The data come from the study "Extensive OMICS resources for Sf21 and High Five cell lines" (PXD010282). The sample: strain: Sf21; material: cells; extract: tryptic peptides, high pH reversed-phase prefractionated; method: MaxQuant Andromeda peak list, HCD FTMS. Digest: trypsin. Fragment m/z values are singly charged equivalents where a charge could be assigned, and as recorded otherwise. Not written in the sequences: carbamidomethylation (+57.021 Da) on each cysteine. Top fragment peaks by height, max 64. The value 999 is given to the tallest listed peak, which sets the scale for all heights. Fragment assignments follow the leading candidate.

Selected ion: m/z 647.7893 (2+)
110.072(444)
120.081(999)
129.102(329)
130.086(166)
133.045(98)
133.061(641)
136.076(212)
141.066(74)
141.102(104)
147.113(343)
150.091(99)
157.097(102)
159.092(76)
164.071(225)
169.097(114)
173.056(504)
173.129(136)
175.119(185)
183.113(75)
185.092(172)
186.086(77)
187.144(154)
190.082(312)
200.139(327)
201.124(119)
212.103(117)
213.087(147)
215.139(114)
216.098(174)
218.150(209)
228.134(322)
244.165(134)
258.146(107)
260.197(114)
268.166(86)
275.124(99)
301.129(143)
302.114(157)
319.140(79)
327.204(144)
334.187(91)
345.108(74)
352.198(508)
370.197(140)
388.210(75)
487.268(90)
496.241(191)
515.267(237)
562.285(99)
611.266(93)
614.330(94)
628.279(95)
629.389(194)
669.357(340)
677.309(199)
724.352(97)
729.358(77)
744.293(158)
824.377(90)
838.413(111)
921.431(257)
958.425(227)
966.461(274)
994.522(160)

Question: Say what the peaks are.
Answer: 110.072 [Imm-H], 120.081 [Imm-F], 133.061 [y1], 136.076 [Imm-Y], 173.056 [y2-NH3], 187.144 [a2], 190.082 [y2], 215.139 [b2], 319.140 [y3-H2O], 334.187 [b3-H2O], 352.198 [b3], 614.330 [b5], 729.358 [b6], 958.425 [b9]

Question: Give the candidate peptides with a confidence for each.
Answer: TIHYVDGGDFGN
How sure: 99%

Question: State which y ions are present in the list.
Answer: y1 and y2.